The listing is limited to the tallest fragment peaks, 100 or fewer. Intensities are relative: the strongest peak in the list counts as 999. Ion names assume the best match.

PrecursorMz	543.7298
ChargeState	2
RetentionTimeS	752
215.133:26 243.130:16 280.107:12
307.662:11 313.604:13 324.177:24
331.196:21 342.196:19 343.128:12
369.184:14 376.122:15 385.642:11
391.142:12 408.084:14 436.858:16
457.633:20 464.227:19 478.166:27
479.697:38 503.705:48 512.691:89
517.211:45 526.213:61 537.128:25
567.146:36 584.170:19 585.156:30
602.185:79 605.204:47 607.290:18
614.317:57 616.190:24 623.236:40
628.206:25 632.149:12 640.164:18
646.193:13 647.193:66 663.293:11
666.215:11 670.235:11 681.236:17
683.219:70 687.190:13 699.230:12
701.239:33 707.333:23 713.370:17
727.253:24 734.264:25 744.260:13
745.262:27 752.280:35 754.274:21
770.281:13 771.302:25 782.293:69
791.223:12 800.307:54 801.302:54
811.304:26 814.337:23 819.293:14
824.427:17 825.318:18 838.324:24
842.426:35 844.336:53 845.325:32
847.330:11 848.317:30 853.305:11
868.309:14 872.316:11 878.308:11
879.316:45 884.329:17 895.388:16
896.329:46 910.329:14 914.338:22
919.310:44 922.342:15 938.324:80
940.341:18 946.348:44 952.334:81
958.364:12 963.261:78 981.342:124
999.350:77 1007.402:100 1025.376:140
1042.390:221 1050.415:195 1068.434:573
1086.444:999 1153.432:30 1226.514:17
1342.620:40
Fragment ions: 844.34 y7; 605.20 b5-H2O; 623.24 b5; 752.28 b6; 745.26 y6; 734.26 b6-H2O; 727.25 y6-H2O; 342.20 b3; 464.23 y4; 940.34 b8; 825.32 a7; 243.13 b2; 922.34 b8-H2O; 646.19 y5; 853.31 b7
Assignment: EIVVEETSK + an iron(III) ion in place of three protons (+52.911 Da) (site open), probability 0.40
Measured neutral mass: 1085.445 Da

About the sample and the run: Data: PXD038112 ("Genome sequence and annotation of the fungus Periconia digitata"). Species of origin: Periconia digitata. The sample: strain: Y3 (CNCM I-4278); material: mycelium. Proteins were digested with trypsin. Note that the instrument was timsTOF Pro.